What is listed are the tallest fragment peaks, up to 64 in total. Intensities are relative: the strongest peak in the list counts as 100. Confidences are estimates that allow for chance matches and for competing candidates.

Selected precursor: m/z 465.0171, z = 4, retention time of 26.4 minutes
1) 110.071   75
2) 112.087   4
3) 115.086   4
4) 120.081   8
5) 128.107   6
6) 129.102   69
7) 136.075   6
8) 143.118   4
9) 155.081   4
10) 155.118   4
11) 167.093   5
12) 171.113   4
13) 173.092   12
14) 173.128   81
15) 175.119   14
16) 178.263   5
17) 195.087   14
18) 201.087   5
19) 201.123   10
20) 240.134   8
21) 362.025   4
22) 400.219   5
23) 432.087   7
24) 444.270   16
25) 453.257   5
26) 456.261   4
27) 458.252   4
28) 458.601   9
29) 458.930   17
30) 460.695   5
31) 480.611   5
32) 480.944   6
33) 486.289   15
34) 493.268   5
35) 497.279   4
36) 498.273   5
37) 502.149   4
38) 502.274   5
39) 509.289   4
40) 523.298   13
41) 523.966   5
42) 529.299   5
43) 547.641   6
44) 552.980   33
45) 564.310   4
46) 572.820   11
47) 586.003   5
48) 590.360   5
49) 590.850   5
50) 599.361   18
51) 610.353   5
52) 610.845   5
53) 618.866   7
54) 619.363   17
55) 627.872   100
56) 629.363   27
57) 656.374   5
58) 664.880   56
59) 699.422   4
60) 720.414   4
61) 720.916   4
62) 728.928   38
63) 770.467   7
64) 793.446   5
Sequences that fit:
1) TVAEKALQEYRKKHR (0.99)
PTMs: none | Formula: C81H137N27O23 | Error: +0.7 ppm | Explained intensity: 51% | Cleavages seen: 9 of 14 | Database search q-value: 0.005 | Species: Homo sapiens | Precursor neutral mass: 1856.039 Da
Fragment matches:
immonium H 110.071
immonium R-NH3 112.087
immonium Y 136.075
int(VA-CO) 143.118
int(VA) 171.113
int(AE-CO) 173.092
a2 173.128
y1 175.119
int(AE) 201.087
b2 201.123
int(AEKA) 400.219
y6++ 444.270
y11+++ 486.289
b5 529.299
y13+++ 552.980
y8-NH3++ 564.310
y8++ 572.820
y14+++ 586.003
y9++ 629.363
y10++ 664.880
y11-NH3++ 720.414
y11-NH3++ isotope 720.916
y11++ 728.928
y12++ 793.446

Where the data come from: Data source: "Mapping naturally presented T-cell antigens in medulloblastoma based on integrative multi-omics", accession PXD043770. Species sampled: Homo sapiens. Experimental condition: material: brain tumor tissue; clinical group: medulloblastoma; extract: HLA class II immunoprecipitation (Tü39 and L243). Undigested sample; no protease applied. Instrument = Orbitrap Fusion Lumos; fragmentation = HCD.